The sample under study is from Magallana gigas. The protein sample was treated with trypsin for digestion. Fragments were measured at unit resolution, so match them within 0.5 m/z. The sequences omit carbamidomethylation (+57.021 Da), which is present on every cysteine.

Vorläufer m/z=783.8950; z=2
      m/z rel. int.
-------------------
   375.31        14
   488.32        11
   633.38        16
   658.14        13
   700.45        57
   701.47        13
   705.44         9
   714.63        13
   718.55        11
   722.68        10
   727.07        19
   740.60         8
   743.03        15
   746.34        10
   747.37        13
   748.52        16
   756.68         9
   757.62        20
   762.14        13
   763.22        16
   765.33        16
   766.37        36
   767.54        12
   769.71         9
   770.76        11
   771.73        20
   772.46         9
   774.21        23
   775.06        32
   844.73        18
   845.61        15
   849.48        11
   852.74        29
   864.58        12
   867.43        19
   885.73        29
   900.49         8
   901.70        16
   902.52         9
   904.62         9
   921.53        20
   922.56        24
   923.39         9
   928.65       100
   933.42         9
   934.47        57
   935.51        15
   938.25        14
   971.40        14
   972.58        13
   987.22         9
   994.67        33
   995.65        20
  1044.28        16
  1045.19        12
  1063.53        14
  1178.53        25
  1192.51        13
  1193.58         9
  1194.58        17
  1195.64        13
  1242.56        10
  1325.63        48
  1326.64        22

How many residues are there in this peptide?
The peptide is 13 residues long.

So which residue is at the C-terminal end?
The residue is arginine (R).

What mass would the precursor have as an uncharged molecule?
Computed: 1565.775 Da. Method: (m/z − 1.00728) × 2.

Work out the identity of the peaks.
934.47  y(8)
700.45  y(6)
1325.63  y(11)
775.06  precursor-H2O++
1178.53  y(10)
1326.64  y(11) 13C
867.43  b(7)
633.38  b(5)
935.51  y(8) 13C
375.31  y(3)
1063.53  y(9)
701.47  y(6) 13C
1192.51  b(10)
488.32  y(4)
1193.58  b(10) 13C

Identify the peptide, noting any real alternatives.
#1 IQFDEFSPDITVR [99%]

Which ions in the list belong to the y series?
y3, y4, y6, y8, y9, y10 and y11.

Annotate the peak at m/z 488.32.
The peak at m/z 488.32 is assigned to y(4), which represents the last 4 residues (ITVR), charge 1+.